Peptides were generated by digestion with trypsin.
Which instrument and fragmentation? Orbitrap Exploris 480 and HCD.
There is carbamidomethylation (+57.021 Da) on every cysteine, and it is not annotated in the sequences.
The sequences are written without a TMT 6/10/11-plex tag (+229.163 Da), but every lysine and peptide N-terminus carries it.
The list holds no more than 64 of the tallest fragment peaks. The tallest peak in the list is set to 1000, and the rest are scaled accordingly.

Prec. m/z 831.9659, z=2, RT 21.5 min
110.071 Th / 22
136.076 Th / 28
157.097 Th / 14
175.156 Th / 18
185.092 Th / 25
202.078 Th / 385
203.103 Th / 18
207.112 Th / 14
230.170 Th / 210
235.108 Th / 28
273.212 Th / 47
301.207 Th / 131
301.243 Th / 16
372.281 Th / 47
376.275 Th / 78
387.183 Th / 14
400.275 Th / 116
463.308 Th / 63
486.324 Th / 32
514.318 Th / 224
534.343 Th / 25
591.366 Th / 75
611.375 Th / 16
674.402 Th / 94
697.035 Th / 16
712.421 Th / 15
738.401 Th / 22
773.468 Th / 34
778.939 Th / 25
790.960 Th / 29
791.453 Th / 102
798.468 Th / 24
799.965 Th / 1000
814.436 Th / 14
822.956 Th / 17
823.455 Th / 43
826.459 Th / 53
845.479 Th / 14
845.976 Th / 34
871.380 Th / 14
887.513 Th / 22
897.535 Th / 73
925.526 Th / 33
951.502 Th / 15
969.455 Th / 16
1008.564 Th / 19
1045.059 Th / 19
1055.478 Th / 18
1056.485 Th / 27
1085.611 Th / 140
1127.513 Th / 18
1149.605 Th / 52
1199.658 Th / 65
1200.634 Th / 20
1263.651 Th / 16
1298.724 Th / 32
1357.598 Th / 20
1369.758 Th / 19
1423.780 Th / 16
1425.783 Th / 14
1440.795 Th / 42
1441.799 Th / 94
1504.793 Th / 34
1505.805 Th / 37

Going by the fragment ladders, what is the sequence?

Taking the precursor at m/z 831.9659 with its charge of 2+, we get a neutral mass of 1661.917 Da.

y ladder, read from the C-terminal end, beginning with water plus a proton (19.018):
y1 376.275: +357.257 = K(+229.16)
y2 463.308: +87.033 = S
y3 534.343: +71.035 = A
y4 591.366: +57.023 = G
y5 738.401: +147.035 = M(+15.99)
y7 951.502: +213.101 = a mass that would fit N + V
y9 1149.605: +198.103 = a mass that would fit P + T
y10 1263.651: +114.046 = N
Taking the last y ion from MH+ leaves 399.27 = a mass that would fit A + V, or G + L/I, after taking off the terminal +229.16

Start at 1.007 (a proton) and follow the b series from the N-terminus:
b1 301.207: +300.200 = A with the terminal +229.16
b2 400.275: +99.068 = V
b3 514.318: +114.043 = N
b4 611.375: +97.057 = P
b5 712.421: +101.046 = T
b6 826.459: +114.038 = N
b7 925.526: +99.067 = V
b ion 1200.634: +275.108 = a mass that would fit F + Q, or M(+15.99) + Q
Gap from the last b ion to MH+ - H2O: 444.28 = a mass that would fit K(+229.16) + S

The matching peptide is AVNPTNVM[+15.9949]GASK; 1661.918 Da is its calculated mass.

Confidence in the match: 0.99
Annotated peaks: precursor-CH4SO²⁺ at 799.97, b3 at 514.32, tag ion at 230.17, y9-CH4SO at 1085.61, b1 at 301.21, b2 at 400.28, y5-CH4SO at 674.40, y1 at 376.28, y4 at 591.37, a7 at 897.54, y10-CH4SO at 1199.66, y2 at 463.31, b6 at 826.46, y9 at 1149.61, a2 at 372.28, a1 at 273.21, precursor-NH3²⁺ at 823.46, y6-CH4SO at 773.47, b7 at 925.53, y11-CH4SO at 1298.72, a3 at 486.32, y3 at 534.34, a6 at 798.47, y5 at 738.40, y7-CH4SO at 887.51, b10 at 1200.63, b8-CH4SO at 1008.56, precursor-H2O²⁺ at 822.96, y10 at 1263.65, b4 at 611.38, b5 at 712.42, y7 at 951.50